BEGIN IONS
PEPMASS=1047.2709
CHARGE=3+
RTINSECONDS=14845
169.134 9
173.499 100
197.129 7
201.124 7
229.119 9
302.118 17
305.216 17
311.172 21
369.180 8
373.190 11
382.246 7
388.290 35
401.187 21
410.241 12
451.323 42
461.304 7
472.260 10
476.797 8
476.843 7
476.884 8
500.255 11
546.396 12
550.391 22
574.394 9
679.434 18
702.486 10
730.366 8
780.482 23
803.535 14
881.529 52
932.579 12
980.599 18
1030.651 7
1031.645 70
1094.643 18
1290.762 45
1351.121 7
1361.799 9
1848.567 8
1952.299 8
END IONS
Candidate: VETGVLK[TMTpro]PGM[Oxidation]VVTFAPVNVTTEVK[TMTpro]
Estimated confidence: 55%
Other possibilities: VETGVLK[TMTpro]P[Oxidation]GMVVTFAPVNVTTEVK[TMTpro] - 35%
Source protein: Elongation factor 1-alpha 1 (Eef1a1, P10126)
Matched peaks, assuming the first: 451.323 -> y1 +K[TMTpro], 550.391 -> y2 +V, 679.434 -> y3 +E, 780.482 -> y4 +T, 881.529 -> y5 +T, 980.599 -> y6 +V, 1094.643 -> y7 +N, 1290.762 -> y9 +PV, 1361.799 -> y10 +A, 229.119 -> b2 +VE, 1031.645 -> b7, 369.180 -> b4-H2O, 201.124 -> a2, 169.134 -> internal-PV-CO, 197.129 -> internal-PV, 302.118 -> internal-PGM[Oxidation], 311.172 -> internal-PVN, 401.187 -> internal-PGM[Oxidation]V, 410.241 -> internal-PVNV, 500.255 -> internal-PGM[Oxidation]VV, 546.396 -> internal-LK[TMTpro], 702.486 -> internal-GVLK[TMTpro], 305.216 -> intact tag

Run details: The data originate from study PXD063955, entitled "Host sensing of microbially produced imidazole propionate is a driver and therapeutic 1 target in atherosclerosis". Biological source: Mus musculus. Proteins were cut into peptides with trypsin. The instrument was Orbitrap Fusion, and the fragmentation method was HCD.